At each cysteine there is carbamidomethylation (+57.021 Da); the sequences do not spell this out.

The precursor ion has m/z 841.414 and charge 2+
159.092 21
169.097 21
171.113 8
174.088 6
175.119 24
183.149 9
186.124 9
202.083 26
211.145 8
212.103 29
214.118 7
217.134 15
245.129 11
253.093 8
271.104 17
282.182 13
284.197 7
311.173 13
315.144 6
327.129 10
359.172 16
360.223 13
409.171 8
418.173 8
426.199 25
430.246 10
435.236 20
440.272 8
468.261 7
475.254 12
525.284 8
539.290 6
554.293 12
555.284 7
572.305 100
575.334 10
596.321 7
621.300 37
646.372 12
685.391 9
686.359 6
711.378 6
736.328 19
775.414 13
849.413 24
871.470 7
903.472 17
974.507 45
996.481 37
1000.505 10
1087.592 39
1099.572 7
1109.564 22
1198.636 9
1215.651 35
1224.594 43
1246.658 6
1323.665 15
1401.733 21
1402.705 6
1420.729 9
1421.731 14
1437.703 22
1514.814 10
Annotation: 175.12 -> y1+ +R | 435.24 -> y3+ +PY | 621.30 -> y5+ +GE | 736.33 -> y6+ +D | 849.41 -> y7+ +I | 996.48 -> y8+ +F | 1109.56 -> y9+ +L | 555.28 -> y9++ | 1224.59 -> y10+ +D | 1323.67 -> y11+ +V | 1437.70 -> y12+ +N | 245.13 -> b2+ +FP | 359.17 -> b3+ +N | 686.36 -> b6+ +VDL | 217.13 -> a2+ | 311.17 -> internal PNV | 426.20 -> internal PNVD | 475.25 -> internal VDLF
Call: FPNVDLFIDGEPYR - high
Modifications: none | Formula: C79H112N18O23 | Calculated monoisotopic mass: 1680.8148 Da | Matched intensity: 35% | Bond coverage: 10 of 13

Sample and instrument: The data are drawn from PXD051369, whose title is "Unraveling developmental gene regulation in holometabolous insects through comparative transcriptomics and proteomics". Sample organism: Bombyx mori. Conditions of this sample: material: whole animal; time: egg, freshly laid (white); stage: egg. Digested with trypsin. Acquired on Orbitrap Exploris 480 with HCD.